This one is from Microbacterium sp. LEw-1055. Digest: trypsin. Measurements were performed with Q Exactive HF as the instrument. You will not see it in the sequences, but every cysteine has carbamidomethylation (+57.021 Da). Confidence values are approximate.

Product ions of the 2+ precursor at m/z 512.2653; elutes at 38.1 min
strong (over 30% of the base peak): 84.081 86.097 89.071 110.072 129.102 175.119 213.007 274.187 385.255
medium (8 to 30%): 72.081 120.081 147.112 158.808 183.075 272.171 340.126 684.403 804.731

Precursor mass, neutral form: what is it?
The value is 1022.516 Da, the product of (m/z − 1.00728) and 2.

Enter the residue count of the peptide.
9 amino acid residues.

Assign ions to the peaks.
y1 +R (175.119) | y2 +P (272.171) | y3 +L (385.255) | y6 +ALD (684.403) | b3 +SDH (340.126) | Imm-L/I (86.097) | Imm-H (110.072)

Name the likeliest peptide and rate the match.
* SDHALDLPR (confident, 99%)

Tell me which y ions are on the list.
y1, y2, y3 and y6.

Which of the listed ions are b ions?
b3.

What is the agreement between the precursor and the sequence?
The calculated m/z is 512.2645, so the error is +1.5 ppm.

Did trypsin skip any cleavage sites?
No, none.